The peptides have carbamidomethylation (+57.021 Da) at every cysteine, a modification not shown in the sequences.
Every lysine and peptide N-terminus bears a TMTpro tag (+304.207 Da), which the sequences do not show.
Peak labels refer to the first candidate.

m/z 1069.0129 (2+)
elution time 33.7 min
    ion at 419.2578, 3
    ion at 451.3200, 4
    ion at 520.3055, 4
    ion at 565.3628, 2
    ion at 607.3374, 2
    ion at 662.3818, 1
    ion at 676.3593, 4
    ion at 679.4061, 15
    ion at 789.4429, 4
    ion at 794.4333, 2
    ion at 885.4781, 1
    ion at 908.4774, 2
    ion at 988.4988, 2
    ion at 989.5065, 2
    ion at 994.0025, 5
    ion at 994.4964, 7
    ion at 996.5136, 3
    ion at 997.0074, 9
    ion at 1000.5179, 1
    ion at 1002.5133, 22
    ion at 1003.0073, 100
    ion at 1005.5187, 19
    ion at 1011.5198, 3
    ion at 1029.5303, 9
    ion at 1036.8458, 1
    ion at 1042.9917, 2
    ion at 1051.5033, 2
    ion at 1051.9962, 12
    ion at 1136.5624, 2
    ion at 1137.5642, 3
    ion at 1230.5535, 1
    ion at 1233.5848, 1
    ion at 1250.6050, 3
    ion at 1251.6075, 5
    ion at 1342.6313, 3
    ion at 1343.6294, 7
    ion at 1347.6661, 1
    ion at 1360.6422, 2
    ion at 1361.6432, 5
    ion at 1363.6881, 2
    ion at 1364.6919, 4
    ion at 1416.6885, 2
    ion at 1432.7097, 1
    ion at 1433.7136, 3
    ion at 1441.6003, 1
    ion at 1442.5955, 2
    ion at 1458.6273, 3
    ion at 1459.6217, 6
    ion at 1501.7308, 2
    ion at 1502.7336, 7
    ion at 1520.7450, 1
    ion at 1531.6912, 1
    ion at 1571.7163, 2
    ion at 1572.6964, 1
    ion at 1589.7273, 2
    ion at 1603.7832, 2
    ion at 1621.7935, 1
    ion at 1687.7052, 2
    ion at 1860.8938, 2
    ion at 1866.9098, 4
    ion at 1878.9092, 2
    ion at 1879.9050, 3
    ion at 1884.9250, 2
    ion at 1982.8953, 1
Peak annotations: 451.3200 (y1+ +K); 565.3628 (y2+ +N); 679.4061 (y3+ +N); 794.4333 (y4+ +D); 908.4774 (y5+ +N); 1136.5624 (y7+ +NN); 1250.6050 (y8+ +N); 1363.6881 (y9+ +L); 419.2578 (b1+ +N); 520.3055 (b2+ +T); 607.3374 (b3+ +S); 1458.6273 (b10+); 662.3818 (y3-NH3+); 1233.5848 (y8-NH3+); 1432.7097 (y10-H3PO4+); 676.3593 (b4-H3PO4+); 789.4429 (b5-H3PO4+); 1360.6422 (b10-H3PO4+); 1441.6003 (b10-NH3+); 1137.5642 (y7+ isotope); 1442.5955 (b10-NH3+ isotope)
What it could be:
1) NTSS[Phospho]LNNNNDNNK (0.98)
Modifications: phosphorylation on S4 | Formula: C70[13C]14H140N23[15N]4O35P | Calculated mass: 2136.0094 Da | Mass error: +0.9 ppm | Explained intensity: 19% | Bonds covered: 11 of 12 | Source protein: Basal complex transmembrane protein 2 (PF3D7_0704100, C0H4K4) | Position in protein: 659-671 | Protein's organism: Plasmodium falciparum | Measured neutral mass: 2136.011 Da

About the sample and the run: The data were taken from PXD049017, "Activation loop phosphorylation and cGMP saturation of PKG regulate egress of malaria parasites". Sample: Plasmodium falciparum 3D7. Conditions of this sample: strain: 3D7; material: schizonts; treatment: compound 2 for 2 h then washout for 15 min; extract: phosphopeptides (SMOAC TiO2 and Fe-NTA), high pH reversed-phase fraction; tmt mix: PKG-GFP control, pkg T695A and pkg T695E lines (rapamycin treated), 3 biological x 2 technical replicates; fraction: 4. The digestion used trypsin. Instrument and fragmentation method: Orbitrap Eclipse, CID.